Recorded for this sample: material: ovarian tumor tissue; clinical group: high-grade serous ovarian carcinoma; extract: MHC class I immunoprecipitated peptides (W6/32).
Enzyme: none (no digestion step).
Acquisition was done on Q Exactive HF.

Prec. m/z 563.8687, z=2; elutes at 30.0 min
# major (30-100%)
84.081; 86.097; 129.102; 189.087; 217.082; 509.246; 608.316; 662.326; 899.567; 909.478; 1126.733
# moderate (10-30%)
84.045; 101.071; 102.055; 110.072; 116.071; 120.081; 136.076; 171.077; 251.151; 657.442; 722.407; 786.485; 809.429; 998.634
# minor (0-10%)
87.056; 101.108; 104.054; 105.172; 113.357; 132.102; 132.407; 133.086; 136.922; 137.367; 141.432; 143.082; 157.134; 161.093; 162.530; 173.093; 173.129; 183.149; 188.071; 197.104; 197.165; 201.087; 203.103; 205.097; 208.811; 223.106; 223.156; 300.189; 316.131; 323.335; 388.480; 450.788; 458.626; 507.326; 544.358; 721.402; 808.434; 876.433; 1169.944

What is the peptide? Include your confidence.
KVLELQRKL (confidence 99%)

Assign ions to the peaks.
y1 +L = 132.102, y4 +QRK = 544.358, y5 +L = 657.442, y6 +E = 786.485, y7 +L = 899.567, y8 +V = 998.634, a1 = 101.108, precursor = 1126.733, imm(E-H2O) = 84.045, imm(K-NH3) = 84.081, imm(L/I) = 86.097, imm(Q) = 101.071, imm(E) = 102.055
Another precursor seems to contribute: SETSLVGRNY, charge 2, m/z 563.28; its peaks: b2 = 217.082, y4 = 509.246, y5 = 608.316, y6 = 721.402, y7 = 808.434, y8 = 909.478